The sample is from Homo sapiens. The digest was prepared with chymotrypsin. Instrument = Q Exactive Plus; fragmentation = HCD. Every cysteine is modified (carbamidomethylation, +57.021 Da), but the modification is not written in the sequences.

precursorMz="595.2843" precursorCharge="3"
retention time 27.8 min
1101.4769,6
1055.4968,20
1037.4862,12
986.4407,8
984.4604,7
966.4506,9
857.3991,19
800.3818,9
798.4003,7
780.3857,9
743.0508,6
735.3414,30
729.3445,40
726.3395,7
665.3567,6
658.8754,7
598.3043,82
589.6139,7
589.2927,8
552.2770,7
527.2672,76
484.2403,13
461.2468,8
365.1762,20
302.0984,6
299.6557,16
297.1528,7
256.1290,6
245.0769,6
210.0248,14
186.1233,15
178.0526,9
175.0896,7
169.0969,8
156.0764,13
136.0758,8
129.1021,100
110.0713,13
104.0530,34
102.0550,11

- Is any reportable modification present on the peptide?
  No, nothing to report.

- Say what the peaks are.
  y1 156.0764 | y5 527.2672 | y6 598.3043 | y6²⁺ 299.6557 | y7 729.3445 | y7²⁺ 365.1762 | y8 800.3818 | y9 857.3991 | y10 986.4407 | y11 1101.4769 | y15²⁺ 735.3414 | b8 798.4003 | b10 984.4604 | b11 1055.4968 | y15-H2O²⁺ 726.3395 | b3-H2O 297.1528 | b6-H2O 552.2770 | b7-H2O 665.3567 | b8-H2O 780.3857 | b10-H2O 966.4506 | b11-H2O 1037.4862 | a1 102.0550 | precursor-NH3³⁺ 589.6139 | internal-PA 169.0969 | internal-GK 186.1233 | internal-DE 245.0769 | internal-PAS 256.1290 | internal-DEG 302.0984 | internal-PASLD 484.2403 | M immonium 104.0530 | H immonium 110.0713

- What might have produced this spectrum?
  EGKPASLDEGAMAGARSH
Estimated probability: 99%